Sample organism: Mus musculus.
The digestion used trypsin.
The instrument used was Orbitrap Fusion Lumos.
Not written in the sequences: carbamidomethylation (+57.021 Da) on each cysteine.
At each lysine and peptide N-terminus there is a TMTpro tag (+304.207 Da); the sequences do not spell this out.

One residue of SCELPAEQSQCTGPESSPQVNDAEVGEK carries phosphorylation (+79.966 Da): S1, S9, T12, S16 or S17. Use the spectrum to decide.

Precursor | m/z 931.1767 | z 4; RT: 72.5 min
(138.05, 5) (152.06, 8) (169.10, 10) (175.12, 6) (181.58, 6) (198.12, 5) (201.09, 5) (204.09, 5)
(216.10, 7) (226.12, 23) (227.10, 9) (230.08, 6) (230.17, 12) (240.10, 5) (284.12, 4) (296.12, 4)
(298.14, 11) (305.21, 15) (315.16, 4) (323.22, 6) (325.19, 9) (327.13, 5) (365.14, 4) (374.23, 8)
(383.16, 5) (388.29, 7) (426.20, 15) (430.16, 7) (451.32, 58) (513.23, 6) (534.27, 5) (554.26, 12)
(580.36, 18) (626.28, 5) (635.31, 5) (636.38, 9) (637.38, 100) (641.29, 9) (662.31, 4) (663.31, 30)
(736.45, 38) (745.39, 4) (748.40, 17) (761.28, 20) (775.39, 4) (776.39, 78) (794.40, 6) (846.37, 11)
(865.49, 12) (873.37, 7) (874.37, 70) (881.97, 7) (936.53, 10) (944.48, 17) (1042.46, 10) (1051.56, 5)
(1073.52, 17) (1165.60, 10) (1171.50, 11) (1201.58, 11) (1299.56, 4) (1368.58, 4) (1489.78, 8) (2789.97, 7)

The modification must be on S1, not on S9, to fit b3 at 761.28, b4 at 874.37 and b7 at 1171.50. b3 at 761.28, b4 at 874.37 and b7 at 1171.50: consistent with S1, not with T12. Localization to S1 is in line with b3 at 761.28, b4 at 874.37 and b7 at 1171.50; localization to S16 is not. Result: site S1, S(ph)CELPAEQSQCTGPESSPQVNDAEVGEK.

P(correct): 99%
Fragment assignments: y3 at 637.38; b4-H3PO4 at 776.39; b4 at 874.37; y1 at 451.32; y4 at 736.45; b3-H3PO4 at 663.31; int. PQ at 226.12; b3 at 761.28; y2 at 580.36; b6-H3PO4 at 944.48; b7-H3PO4 at 1073.52; intact tag at 305.21; int. PAEQ at 426.20; y5 at 865.49; int. PQVND at 554.26; a4 at 846.37; b8-H3PO4 at 1201.58; int. PAE at 298.14; b7 at 1171.50; b6 at 1042.46; y6 at 936.53; y8 at 1165.60; int. PA at 169.10; int. PQV at 325.19; int. PE at 227.10; int. PAEQSQ at 641.29; y11 at 1489.78; int. NDAE at 430.16; int. QS at 216.10; int. PAEQS at 513.23; int. ND at 230.08; b2-H3PO4 at 534.27; y7 at 1051.56; int. AE at 201.09; int. PESSPQ at 626.28; int. PQ-CO at 198.12; int. GPE at 284.12; b8 at 1299.56; y11²⁺ at 745.39; b9-H2O at 1368.58